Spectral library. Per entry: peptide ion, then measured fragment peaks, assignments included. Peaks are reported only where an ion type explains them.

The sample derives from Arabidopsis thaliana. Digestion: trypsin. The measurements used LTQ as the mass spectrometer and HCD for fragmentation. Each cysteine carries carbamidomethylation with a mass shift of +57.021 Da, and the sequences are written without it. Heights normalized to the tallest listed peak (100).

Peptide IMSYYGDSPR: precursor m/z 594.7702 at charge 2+
104.0529[15] imm M|136.0754[38] imm Y|175.1186[37] y1|217.1364[100] a2|245.1312[33] b2
272.1712[12] y2|359.2018[40] y3|531.2476[28] y5|694.3132[41] y6|857.3777[17] y7
944.4080[91] y8|1075.4413[16] y9
Posterior probability: 99%

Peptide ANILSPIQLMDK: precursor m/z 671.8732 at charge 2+
129.1022[9] y1-H2O|147.1127[8] y1|169.0605[12] b2-NH3|186.0868[100] b2|271.1754[11] a3
299.1704[45] b3|339.2023[9] int(PIQ)|506.2662[9] y4|844.4583[26] y7|931.4886[38] y8
1044.5728[20] y9
Posterior probability: 99%